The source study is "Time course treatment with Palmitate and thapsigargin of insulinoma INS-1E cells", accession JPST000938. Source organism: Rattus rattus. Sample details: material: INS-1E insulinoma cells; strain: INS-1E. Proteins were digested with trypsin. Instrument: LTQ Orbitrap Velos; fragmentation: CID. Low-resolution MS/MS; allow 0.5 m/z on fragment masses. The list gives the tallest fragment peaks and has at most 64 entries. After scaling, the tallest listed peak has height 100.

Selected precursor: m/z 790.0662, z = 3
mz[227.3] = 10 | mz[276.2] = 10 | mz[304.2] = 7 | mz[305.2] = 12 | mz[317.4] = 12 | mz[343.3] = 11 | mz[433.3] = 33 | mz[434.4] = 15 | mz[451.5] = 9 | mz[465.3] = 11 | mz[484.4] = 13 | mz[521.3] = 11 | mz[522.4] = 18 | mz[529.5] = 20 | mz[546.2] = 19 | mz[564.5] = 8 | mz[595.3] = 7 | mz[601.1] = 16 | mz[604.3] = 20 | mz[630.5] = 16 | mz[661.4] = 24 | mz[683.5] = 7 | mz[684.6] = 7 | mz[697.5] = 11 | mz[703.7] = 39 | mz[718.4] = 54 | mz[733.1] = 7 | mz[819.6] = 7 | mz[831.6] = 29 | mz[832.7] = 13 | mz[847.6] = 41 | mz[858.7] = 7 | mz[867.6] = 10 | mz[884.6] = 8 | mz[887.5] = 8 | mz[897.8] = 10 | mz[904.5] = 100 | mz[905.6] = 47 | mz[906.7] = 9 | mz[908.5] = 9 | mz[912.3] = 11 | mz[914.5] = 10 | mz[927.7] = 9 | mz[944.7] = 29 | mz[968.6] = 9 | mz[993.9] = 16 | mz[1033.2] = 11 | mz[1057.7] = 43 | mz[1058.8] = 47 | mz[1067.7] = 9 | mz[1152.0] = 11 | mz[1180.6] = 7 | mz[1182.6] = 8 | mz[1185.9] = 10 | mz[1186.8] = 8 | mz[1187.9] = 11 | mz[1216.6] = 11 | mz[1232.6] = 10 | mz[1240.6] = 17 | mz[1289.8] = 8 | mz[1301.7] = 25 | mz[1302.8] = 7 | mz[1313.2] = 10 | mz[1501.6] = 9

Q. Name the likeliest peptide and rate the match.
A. [iTRAQ8plex]-DALVQLIEDYGEGDIEER
Certainty: 99%
Competing matches: nothing close

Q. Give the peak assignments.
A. 304.2 (y2); 433.3 (y3); 546.2 (y4); 604.3 (b3); 661.4 (y5); 703.7 (b4); 718.4 (y6); 733.1 (b10(2+)); 831.6 (b5); 832.7 (b5 isotope); 847.6 (y7); 887.5 (y8-NH3); 904.5 (y8); 905.6 (y8 isotope); 912.3 (b14(2+)); 927.7 (b6-NH3); 944.7 (b6); 968.6 (b15(2+)); 1033.2 (b16(2+)); 1057.7 (b7); 1067.7 (y9); 1182.6 (y10); 1186.8 (b8); 1301.7 (b9); 1302.8 (b9 isotope)

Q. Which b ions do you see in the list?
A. b3, b4, b5, b6, b7, b8, b9, b10, b14, b15 and b16.

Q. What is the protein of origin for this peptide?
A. Purine-rich element-binding protein gamma (Purg, A6IVT5, Rattus norvegicus), residues 238 to 255.